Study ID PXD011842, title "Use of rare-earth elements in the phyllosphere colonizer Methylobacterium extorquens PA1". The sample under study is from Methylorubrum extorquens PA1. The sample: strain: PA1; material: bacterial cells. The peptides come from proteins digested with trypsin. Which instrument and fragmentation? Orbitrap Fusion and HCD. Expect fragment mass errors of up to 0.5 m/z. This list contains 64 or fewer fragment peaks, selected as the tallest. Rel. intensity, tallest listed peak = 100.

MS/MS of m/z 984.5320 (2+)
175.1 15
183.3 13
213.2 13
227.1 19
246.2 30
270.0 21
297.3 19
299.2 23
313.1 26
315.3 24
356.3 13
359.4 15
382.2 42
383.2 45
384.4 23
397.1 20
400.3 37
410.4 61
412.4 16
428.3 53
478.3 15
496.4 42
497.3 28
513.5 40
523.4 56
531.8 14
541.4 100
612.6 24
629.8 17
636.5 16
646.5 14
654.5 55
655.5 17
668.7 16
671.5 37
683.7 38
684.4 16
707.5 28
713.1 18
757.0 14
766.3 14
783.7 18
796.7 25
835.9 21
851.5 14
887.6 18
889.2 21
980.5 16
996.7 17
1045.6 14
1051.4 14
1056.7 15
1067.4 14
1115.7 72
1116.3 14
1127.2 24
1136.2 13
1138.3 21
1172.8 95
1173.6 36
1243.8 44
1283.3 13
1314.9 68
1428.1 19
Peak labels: 175.1 y1, 246.2 y2, 359.4 y3, 671.5 y7, 1115.7 y11, 1172.8 y12, 1243.8 y13, 1314.9 y14, 315.3 b4, 428.3 b5, 541.4 b6, 654.5 b7, 796.7 b9, 297.3 b4-18, 410.4 b5-18, 523.4 b6-18, 636.5 b7-18, 707.5 b8-18, 400.3 a5, 655.5 b7 iso1, 1173.6 y12 iso1
Top hit: EGGALLIAAGPEFAGPASLAR, 0.99
Modifications: none
Molecular formula: C88H142N24O27
Calculated monoisotopic mass: 1967.0476 Da
Explained intensity: 51%
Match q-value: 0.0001
Measured neutral mass: 1967.049 Da
Order not fixed by the main ion series: E1-A4, P11-A14, G15-S18